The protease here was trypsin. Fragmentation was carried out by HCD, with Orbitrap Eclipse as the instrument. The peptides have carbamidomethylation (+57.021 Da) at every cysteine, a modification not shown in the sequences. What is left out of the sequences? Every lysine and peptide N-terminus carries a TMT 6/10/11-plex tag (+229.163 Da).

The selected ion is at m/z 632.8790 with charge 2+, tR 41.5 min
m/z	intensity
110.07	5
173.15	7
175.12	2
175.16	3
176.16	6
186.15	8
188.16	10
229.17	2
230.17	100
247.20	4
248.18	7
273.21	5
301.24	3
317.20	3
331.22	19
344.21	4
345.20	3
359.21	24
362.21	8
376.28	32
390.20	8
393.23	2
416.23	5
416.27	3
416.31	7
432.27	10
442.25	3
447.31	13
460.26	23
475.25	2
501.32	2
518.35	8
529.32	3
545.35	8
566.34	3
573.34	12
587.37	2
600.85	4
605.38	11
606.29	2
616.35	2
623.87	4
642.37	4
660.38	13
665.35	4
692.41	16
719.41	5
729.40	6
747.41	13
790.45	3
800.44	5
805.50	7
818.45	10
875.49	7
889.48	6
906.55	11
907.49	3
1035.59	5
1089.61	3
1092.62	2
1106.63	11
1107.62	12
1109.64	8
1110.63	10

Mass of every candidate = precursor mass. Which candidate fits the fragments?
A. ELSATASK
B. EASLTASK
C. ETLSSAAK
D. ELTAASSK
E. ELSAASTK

Candidate C. Matched fragment ions of the b and y series: 4 for A, 4 for B, 14 for C, 6 for D and 4 for E.

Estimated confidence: 99%
Annotation: 230.17 cleaved tag | 376.28 y1 | 359.21 b1 | 460.26 b2 | 331.22 a1 | 692.41 y5 | 660.38 b4 | 447.31 y2 | 747.41 b5 | 573.34 b3 | 605.38 y4 | 906.55 y7 | 818.45 b6 | 432.27 a2 | 518.35 y3 | 545.35 a3 | 805.50 y6 | 889.48 b7 | 729.40 b5-H2O | 800.44 b6-H2O | 719.41 a5 | 623.87 precursor-H2O++ | 642.37 b4-H2O | 790.45 a6 | 442.25 b2-H2O | 587.37 y4-H2O | 501.32 y3-NH3